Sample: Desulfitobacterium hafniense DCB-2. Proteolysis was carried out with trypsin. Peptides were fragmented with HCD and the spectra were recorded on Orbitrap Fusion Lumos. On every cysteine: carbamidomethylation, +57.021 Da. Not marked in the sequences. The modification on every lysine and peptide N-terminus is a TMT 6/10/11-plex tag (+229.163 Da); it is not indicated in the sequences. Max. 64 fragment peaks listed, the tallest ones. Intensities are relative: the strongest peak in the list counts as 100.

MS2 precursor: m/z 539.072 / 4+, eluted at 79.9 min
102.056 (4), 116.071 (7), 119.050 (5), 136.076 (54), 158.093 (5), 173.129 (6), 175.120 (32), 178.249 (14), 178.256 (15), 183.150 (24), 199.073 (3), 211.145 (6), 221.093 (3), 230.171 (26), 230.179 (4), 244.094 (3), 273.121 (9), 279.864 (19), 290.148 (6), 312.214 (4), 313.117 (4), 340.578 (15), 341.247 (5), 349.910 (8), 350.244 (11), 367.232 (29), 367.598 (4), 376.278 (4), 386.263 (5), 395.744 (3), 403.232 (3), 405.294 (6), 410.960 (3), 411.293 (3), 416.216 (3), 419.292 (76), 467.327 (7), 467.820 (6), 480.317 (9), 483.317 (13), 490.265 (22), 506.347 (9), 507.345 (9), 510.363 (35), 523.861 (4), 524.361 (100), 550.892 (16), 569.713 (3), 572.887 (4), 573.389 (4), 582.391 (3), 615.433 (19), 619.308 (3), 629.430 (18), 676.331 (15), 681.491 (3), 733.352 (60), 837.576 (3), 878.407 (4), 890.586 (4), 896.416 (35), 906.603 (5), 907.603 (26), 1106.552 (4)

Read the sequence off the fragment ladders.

Converting the precursor at m/z 539.072 (4+) to neutral mass gives 2152.259 Da.

y series, read from the C-terminus, starting from water plus a proton (19.018):
y1 175.120: +156.102 = R
y2 290.148: +115.028 = D
y3 403.232: +113.084 = L/I
y4 490.265: +87.033 = S
y5 619.308: +129.043 = maybe E
y6 676.331: +57.023 = G
y7 733.352: +57.021 = G
y8 896.416: +163.064 = Y
y10 1106.552: +210.136 = possibly L/I + P
Last y -> MH+ (whole peptide): 1046.71 = a gap that this step does not resolve

We read the b series from the N-terminus, starting from a proton (1.007):
b1 367.232: +366.225 = H with the terminal +229.16
b2 480.317: +113.085 = L/I
b3 837.576: +357.259 = K(+229.16)

The complement of y 1106.552 lies 210.15 from b 837.576: possibly L/I + P

Putting the steps together: HLK{210.15}{210.136}YGG{129.043}SLDR. This is not a full sequence. Leu and Ile weigh the same, so both are written L.

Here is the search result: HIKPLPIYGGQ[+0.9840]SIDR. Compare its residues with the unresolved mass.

The gap of 210.15 is PL, calculated 210.137.
The gap of 210.136 is PI, calculated 210.137.
The gap of 129.043 is Q[+0.9840], calculated 129.043.
Peptide mass: 2152.241 Da (calculated).

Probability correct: 0.99
Peak identities: 175.12 [y1], 290.15 [y2], 403.23 [y3], 490.27 [y4], 619.31 [y5], 676.33 [y6], 733.35 [y7], 896.42 [y8], 1106.55 [y10], 367.23 [b1], 480.32 [b2], 837.58 [b3], 419.29 [b3 2+], 279.86 [b3 3+], 467.82 [b4 2+], 312.21 [b4 3+], 524.36 [b5 2+], 349.91 [b5 3+], 572.89 [b6 2+], 629.43 [b7 2+], 158.09 [y1-NH3], 273.12 [y2-NH3], 878.41 [y8-H2O], 183.15 [internal PL-CO], 211.15 [internal PL], 221.09 [internal YG], 244.09 [internal GGQ[+0.9840]], 681.49 [internal IKPL], 136.08 [immonium Y], 230.17 [whole tag], 350.24 [b5 3+ isotope], 573.39 [b6 2+ isotope]